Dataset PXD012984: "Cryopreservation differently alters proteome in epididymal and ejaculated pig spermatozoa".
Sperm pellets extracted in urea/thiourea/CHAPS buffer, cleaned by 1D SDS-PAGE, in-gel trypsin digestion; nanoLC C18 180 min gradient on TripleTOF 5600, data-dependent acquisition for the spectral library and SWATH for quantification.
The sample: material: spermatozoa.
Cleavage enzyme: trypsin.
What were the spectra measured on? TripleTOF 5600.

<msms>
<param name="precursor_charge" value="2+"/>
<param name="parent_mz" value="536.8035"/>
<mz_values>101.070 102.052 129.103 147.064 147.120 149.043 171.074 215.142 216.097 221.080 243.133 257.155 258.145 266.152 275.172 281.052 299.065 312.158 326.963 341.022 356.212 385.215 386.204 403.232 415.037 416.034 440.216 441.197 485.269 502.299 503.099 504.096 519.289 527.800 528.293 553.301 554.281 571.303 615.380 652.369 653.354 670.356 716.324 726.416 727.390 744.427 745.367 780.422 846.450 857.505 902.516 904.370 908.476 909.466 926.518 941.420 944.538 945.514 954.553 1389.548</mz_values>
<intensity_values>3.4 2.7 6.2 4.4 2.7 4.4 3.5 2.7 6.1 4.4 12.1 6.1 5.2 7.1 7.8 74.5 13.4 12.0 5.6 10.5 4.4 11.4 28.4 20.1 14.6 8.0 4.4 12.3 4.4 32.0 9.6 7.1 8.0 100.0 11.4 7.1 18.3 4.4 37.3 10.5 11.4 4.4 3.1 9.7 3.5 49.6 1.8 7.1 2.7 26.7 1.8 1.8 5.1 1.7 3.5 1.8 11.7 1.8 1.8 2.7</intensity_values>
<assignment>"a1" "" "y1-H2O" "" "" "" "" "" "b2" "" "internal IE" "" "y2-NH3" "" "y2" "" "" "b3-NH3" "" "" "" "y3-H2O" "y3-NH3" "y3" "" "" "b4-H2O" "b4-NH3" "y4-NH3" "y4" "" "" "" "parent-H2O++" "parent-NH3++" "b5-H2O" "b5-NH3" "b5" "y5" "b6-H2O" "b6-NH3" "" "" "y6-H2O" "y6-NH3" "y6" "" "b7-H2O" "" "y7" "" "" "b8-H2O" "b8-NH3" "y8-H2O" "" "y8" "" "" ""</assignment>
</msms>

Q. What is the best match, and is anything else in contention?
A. QSIELVQQK, high

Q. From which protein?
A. Hyaluronidase (SPAM1, A0A8D0XRK2), residues 167 to 175.